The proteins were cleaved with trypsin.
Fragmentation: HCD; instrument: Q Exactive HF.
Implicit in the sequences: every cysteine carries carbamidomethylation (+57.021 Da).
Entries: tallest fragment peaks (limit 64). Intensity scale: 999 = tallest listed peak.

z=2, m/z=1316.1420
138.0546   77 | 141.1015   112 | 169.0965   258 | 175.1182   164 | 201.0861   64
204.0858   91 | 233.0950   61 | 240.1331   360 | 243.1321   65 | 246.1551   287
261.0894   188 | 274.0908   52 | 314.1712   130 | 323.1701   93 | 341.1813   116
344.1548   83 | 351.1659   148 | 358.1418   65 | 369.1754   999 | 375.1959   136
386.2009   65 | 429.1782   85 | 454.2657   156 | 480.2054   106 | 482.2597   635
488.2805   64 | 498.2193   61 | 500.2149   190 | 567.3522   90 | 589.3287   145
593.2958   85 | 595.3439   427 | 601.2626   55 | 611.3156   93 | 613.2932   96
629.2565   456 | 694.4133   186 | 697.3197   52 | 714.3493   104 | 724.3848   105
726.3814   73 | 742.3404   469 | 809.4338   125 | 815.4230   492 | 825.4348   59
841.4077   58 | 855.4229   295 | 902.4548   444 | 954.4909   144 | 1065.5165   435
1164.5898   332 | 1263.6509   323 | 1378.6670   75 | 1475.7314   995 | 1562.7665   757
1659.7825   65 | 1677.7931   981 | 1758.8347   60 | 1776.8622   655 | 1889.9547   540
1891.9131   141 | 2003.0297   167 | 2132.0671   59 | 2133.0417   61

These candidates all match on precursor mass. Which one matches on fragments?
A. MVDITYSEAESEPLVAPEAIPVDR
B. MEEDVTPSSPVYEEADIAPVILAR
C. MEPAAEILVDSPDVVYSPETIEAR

MEPAAEILVDSPDVVYSPETIEAR, listed as C. The number of matched b and y ions is 1 for A, 3 for B and 26 for C.

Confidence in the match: 0.99
Assignments:
y1 +R 175.12
y2 +A 246.16
y3 +E 375.20
y4 +I 488.28
y5 +T 589.33
y7 +PE 815.42
y8 +S 902.45
y9 +Y 1065.52
y10 +V 1164.59
y11 +V 1263.65
y12 +D 1378.67
y13 +P 1475.73
y14 +S 1562.77
y15 +D 1677.79
y16 +V 1776.86
y17 +L 1889.95
y18 +I 2003.03
y19 +E 2132.07
b2 +ME 261.09
b3 +P 358.14
b4 +A 429.18
b5 +A 500.21
b6 +E 629.26
b7 +I 742.34
b8 +L 855.42
b9 +V 954.49
y15-H2O 1659.78
y16-H2O 1758.83
a2 233.10
a6 601.26
a7 714.35
int(PA-CO) 141.10
int(PA) 169.10
int(AE) 201.09
int(PAA) 240.13
int(EI) 243.13
int(AEI) 314.17
int(EPAA) 369.18
int(PAAEI) 482.26
int(PAAEIL) 595.34